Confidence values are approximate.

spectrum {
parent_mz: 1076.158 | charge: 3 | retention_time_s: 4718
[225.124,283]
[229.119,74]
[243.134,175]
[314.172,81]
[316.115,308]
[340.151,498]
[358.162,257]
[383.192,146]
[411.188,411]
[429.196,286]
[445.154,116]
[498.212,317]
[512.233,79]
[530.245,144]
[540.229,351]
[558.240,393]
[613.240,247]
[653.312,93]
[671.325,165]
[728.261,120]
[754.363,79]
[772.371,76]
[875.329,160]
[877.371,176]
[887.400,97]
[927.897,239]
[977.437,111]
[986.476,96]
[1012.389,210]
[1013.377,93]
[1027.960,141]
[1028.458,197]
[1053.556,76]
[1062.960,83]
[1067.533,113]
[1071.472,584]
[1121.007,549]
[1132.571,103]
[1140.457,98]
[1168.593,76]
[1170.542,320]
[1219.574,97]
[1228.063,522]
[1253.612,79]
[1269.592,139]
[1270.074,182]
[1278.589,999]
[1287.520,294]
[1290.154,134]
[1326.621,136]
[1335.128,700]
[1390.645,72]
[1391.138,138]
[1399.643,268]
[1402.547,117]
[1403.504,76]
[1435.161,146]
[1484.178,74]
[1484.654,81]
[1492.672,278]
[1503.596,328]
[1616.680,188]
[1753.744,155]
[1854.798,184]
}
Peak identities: b2-H2O (225.124), int(LD) (229.119), b2 (243.134), int(AEL) (314.172), int(DAE) (316.115), b3-H2O (340.151), b3 (358.162), b4-H2O (411.188), b4 (429.196), y3 (498.212), a5 (530.245), b5-H2O (540.229), b5 (558.240), y4 (613.240), b6-H2O (653.312), b6 (671.325), y5 (728.261), b7-H2O (754.363), b7 (772.371), y6 (875.329), y13(2+) (877.371), b8 (887.400), y14(2+) (927.897), y15(2+) (977.437), b9 (986.476), y7 (1012.389), y7+i (1013.377), y16(2+) (1027.960), y16(2+)+i (1028.458), y17-NH3(2+) (1062.960), b10-H2O (1067.533), y17(2+) (1071.472), y18(2+) (1121.007), y8 (1140.457), y19(2+) (1170.542), y20(2+) (1228.063), y21-NH3(2+) (1270.074), y21(2+) (1278.589), y9 (1287.520), y22-NH3(2+) (1326.621), y22(2+) (1335.128), y23-H2O(2+) (1390.645), y23-NH3(2+) (1391.138), y23(2+) (1399.643), y10 (1402.547), y24(2+) (1435.161), y25-NH3(2+) (1484.178), y25(2+) (1492.672), y11 (1503.596), y12 (1616.680), y13 (1753.744), y14 (1854.798)
Proposed peptide: ELDAELTDVVSTVTHLTDFQHFDDYC[+57.0215]R [0.99]
Mods: carbamidomethylation on C26; Theoretical neutral mass: 3225.4561 Da; Matched intensity: 91%; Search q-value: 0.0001; Protein match: RidA family protein (GPY51_01205, A0A6L9JEZ3); Residues: 49-75; Species: Photorhabdus laumondii

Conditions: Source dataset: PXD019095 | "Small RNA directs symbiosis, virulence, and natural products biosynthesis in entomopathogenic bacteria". The biological material was derived from Photorhabdus laumondii. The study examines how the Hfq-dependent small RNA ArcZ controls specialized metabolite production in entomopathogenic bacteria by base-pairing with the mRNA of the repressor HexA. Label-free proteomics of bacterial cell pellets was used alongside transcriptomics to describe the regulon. The digest was prepared with trypsin. Spectrometer: Q Exactive.